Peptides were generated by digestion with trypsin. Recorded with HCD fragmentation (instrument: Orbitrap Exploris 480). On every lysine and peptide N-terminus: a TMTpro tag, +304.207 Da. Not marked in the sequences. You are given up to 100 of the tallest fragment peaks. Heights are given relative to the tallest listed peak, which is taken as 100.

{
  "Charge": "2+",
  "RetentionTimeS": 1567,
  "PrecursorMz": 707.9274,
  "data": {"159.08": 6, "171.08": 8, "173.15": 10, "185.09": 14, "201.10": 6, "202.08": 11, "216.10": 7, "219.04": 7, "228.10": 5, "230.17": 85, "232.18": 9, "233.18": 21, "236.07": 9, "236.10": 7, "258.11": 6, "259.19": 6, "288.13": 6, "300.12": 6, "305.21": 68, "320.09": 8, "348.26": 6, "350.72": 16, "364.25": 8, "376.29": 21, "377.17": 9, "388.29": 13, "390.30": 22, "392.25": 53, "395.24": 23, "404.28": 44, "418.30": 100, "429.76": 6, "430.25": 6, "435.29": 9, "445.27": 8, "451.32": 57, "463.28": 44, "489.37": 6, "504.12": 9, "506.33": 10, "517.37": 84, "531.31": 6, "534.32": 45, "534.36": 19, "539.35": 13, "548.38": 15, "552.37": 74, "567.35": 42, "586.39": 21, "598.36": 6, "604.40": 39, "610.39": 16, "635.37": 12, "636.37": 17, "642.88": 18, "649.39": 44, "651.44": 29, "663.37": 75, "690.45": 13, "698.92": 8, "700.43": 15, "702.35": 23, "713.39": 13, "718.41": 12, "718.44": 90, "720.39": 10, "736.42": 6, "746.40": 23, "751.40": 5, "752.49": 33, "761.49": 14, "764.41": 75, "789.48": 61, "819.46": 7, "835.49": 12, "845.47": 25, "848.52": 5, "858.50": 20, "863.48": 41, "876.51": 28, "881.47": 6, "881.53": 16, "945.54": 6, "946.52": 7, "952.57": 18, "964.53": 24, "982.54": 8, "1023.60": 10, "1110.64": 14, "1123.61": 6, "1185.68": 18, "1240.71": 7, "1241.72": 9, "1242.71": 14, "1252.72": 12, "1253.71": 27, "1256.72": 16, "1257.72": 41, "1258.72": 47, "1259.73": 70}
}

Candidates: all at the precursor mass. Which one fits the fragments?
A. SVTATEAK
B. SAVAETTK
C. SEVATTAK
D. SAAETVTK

Answer: D, SAAETVTK.

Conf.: confident
Matched peaks:
305.21 intact tag
364.25 a1
392.25 b1
435.29 a2
445.27 b2-H2O
451.32 y1
463.28 b2
506.33 a3
534.32 b3
534.36 y2-H2O
552.37 y2
635.37 a4
651.44 y3
663.37 b4
698.92 precursor-H2O^2
736.42 a5
746.40 b5-H2O
752.49 y4
764.41 b5
835.49 a6
845.47 b6-H2O
863.48 b6
881.53 y5
946.52 b7-H2O
952.57 y6
964.53 b7
1023.60 y7